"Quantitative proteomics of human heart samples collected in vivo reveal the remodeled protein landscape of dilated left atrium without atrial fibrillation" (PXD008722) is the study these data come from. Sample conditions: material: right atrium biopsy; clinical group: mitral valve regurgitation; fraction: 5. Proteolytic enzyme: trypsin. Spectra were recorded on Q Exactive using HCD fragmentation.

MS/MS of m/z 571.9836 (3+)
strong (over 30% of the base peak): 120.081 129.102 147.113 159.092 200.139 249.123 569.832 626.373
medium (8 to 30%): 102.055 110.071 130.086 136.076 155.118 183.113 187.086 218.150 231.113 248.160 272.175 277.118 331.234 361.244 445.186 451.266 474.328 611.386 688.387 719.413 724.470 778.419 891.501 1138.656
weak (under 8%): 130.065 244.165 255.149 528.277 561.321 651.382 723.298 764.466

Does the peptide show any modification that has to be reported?
No reportable modification.

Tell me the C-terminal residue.
Lysine [K].

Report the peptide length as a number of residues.
Peptide length = 14 residues.

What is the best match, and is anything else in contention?
EFWLGNDKIHLLTK
Confidence: near certain, 99%

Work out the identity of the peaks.
102.06: a1+, 110.07: imm H, 120.08: imm F, 129.10: y1-H2O+, 130.09: y1-NH3+, 147.11: y1+, 159.09: imm W, 248.16: y2+, 249.12: a2+, 277.12: b2+, 361.24: y3+, 445.19: b3-H2O+, 474.33: y4+, 561.32: y10-NH3++, 569.83: y10++, 611.39: y5+, 626.37: y11++, 719.41: y12++, 724.47: y6+, 1138.66: y10+

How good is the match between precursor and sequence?
The deviation from the calculated m/z of 571.9823 is +2.3 ppm.